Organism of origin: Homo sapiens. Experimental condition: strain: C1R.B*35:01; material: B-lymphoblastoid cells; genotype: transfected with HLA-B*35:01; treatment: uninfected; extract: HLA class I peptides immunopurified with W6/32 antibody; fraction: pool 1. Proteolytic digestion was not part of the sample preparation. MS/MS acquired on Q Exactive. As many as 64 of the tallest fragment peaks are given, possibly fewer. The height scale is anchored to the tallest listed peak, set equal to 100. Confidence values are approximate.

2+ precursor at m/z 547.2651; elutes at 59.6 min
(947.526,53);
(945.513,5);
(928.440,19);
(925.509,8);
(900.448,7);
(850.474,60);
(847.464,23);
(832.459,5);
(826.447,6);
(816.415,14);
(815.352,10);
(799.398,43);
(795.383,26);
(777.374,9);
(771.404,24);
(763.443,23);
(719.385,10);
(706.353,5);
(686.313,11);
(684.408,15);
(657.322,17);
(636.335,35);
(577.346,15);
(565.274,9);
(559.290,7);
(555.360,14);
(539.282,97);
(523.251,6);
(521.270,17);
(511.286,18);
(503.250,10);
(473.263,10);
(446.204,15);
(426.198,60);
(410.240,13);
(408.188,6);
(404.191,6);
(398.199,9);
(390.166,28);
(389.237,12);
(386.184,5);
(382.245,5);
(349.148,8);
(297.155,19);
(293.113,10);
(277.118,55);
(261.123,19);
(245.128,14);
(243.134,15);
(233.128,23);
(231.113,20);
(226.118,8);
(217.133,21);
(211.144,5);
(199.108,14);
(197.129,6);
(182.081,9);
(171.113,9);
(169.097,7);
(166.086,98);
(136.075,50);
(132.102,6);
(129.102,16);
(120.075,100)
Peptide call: LPAGAEPYEF
Chance of being right: 0.98
PTMs: none; Formula: C52H72N10O16; Precursor mass error: +2.6 ppm; Share of listed intensity explained: 46%; Cleavages seen: 6 of 9; Source protein: Ubiquitin carboxyl-terminal hydrolase 48 (USP48, Q86UV5); Position in protein: 479-488; Species: Homo sapiens
Identified fragments:
mz,ion
136.075,Imm-Y
166.086,y1
211.144,b2
226.118,int(PAG)
277.118,y2-H2O
297.155,int(PAGA)
382.245,a5
390.166,int(EPY)
410.240,b5
426.198,int(PAGAE)
511.286,a6
521.270,b6-H2O
523.251,int(PAGAEP)
539.282,b6
636.335,b7
771.404,a8
799.398,b8
900.448,a9
928.440,b9